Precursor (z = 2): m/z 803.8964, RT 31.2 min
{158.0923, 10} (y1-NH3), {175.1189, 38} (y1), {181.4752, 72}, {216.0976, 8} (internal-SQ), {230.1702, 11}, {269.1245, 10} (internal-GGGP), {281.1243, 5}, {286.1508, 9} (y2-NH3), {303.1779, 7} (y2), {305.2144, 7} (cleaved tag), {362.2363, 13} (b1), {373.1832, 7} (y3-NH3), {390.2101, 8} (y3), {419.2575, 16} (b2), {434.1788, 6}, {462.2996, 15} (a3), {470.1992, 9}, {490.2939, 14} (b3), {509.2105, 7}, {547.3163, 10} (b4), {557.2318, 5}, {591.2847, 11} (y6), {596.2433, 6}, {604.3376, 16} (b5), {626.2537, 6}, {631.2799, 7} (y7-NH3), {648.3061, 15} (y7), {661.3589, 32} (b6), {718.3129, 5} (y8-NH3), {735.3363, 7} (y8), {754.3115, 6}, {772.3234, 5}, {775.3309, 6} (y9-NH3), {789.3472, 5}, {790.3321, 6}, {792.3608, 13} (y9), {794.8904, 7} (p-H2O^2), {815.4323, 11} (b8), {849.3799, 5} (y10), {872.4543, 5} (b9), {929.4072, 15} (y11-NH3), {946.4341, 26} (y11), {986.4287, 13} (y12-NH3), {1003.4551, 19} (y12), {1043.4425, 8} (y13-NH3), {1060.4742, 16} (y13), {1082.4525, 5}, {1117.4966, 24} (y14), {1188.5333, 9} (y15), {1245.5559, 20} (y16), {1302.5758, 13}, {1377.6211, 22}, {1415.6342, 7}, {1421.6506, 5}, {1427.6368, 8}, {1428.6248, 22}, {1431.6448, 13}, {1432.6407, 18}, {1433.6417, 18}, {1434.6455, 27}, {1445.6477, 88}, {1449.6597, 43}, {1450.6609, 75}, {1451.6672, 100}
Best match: (+304.21)-GGAGGGPGGSGGGSSQR (99%)
Mods: a TMTpro tag on the N-terminus | Elemental formula: C56[13C]7H104N22[15N]2O25 | Share of listed intensity explained: 43% | Order not fixed by the main ion series: G12-S14

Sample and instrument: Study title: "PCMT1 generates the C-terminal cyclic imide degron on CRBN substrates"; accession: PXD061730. Species in the dataset: Homo sapiens and Mus musculus. Sample conditions: run type: fraction series; material: hippocampus; tmt channels: wild type and Crbn knockout mice (4 each); fraction: 14. Enzyme used for proteolysis: trypsin. The instrument was Orbitrap Eclipse, and the fragmentation method was HCD.